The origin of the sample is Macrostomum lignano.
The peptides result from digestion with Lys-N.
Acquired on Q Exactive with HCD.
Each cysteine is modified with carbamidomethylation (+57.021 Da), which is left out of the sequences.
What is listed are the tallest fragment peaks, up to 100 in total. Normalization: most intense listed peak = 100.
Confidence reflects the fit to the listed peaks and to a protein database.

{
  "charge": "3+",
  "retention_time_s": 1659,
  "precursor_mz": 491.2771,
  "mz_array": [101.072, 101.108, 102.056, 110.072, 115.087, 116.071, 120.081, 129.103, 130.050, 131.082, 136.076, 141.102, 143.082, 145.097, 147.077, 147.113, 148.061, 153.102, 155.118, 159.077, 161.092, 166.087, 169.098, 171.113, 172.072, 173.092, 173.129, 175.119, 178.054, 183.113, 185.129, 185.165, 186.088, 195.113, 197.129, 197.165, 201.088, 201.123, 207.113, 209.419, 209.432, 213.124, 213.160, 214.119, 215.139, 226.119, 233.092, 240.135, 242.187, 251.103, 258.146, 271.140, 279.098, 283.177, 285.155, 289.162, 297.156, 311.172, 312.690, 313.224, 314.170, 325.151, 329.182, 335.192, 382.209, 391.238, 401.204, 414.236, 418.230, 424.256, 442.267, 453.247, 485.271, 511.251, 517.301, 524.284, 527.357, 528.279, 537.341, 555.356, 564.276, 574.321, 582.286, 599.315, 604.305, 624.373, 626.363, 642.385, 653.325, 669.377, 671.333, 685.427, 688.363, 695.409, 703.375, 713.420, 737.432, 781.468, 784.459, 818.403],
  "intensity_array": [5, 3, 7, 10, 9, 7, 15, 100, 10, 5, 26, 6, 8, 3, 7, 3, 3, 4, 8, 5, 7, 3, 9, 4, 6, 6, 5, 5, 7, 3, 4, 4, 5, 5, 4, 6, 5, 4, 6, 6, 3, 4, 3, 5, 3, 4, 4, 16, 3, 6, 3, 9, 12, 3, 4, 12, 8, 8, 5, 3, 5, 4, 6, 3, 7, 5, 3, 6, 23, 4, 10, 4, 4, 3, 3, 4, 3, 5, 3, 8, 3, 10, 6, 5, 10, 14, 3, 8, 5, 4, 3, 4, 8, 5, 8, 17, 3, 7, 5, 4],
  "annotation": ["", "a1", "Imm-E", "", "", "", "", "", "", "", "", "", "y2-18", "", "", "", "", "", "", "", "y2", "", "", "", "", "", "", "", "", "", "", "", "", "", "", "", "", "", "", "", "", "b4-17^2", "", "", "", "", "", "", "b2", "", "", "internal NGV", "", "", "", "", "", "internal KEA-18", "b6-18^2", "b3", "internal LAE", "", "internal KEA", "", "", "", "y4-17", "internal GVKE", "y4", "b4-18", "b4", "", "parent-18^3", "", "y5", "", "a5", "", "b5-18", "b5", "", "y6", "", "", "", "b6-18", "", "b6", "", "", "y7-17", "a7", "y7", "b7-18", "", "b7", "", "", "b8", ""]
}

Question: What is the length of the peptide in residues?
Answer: 15 residues in total.

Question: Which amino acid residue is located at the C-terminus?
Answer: Alanine, A.

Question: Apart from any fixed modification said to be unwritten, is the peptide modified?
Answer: No, there is none to report.

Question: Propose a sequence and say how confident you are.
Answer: KLAELSAANGVKEAA
P(correct): 99%

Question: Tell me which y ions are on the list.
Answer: y2, y4, y5, y6 and y7.

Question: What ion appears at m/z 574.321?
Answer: The peak at m/z 574.321 belongs to y6, i.e. the last 6 residues (GVKEAA), charge 1+.

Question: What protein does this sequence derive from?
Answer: Transmembrane 9 superfamily member (A0A1I8GDI3), residues 752 to 766 (shared; other genes: 2).